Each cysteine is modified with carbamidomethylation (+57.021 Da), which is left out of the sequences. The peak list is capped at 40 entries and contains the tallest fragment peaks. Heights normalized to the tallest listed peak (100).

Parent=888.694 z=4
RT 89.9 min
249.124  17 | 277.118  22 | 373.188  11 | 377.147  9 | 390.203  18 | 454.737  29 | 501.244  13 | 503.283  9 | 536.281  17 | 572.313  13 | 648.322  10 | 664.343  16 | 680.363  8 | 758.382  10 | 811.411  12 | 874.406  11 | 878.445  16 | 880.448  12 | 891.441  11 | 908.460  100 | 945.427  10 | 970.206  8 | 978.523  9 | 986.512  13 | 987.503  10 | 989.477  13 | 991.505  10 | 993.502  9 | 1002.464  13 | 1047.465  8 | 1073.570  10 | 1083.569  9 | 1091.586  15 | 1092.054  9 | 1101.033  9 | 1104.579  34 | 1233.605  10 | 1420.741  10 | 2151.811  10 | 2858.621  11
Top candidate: FELLSLADNTVGWGPLASSSSADEPVPFQQFNK (prob. 0.90)
Calculated mass: 3550.7256 Da
Intensity explained: 56%
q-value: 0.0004
Residues the ladder does not order: F1-E2, S5-T10, V11-D23, E24-V26, Q30-K33
Peak assignments: 908.460: y7, 1104.579: b10, 454.737: y7²⁺, 277.118: b2, 390.203: b3, 249.124: a2, 536.281: y4, 664.343: y5, 572.313: b5-H2O, 501.244: int. PFQQ, 811.411: y6, 373.188: int. PFQ, 891.441: y7-NH3, 1233.605: y10, 503.283: b4

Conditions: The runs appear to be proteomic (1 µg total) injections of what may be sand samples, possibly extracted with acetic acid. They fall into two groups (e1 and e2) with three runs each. Enzyme used for proteolysis: trypsin. The technique used to fragment the peptides was HCD.